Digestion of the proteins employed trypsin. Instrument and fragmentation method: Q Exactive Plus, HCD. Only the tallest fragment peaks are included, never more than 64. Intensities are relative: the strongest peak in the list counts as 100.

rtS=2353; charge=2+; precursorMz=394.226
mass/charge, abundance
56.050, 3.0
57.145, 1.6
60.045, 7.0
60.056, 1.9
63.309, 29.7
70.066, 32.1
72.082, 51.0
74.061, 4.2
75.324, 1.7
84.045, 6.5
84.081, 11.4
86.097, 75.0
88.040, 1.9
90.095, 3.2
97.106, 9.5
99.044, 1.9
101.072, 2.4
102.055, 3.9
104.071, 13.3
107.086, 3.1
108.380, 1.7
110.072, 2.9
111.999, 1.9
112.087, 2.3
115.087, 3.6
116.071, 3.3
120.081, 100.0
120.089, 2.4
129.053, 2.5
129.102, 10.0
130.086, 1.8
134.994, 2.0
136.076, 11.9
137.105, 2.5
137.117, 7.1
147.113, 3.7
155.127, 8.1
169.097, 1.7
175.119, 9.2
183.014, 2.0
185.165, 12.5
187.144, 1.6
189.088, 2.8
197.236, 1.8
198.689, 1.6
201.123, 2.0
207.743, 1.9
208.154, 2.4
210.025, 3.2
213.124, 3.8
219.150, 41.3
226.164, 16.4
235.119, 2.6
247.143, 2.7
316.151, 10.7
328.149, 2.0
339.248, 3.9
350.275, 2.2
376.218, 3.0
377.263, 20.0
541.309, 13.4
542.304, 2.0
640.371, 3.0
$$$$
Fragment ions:
155.13,y1+
226.16,y2+
339.25,y3+
541.31,y5+
640.37,y6+
247.14,b2+
137.12,y1-H2O+
208.15,y2-H2O+
219.15,a2+
316.15,int SDI
60.05,imm. S
72.08,imm. V
86.10,imm. L/I
88.04,imm. D
120.08,imm. F
Peptide: FVSDIAK(+8.01)
Estimated confidence: medium
Competing matches: -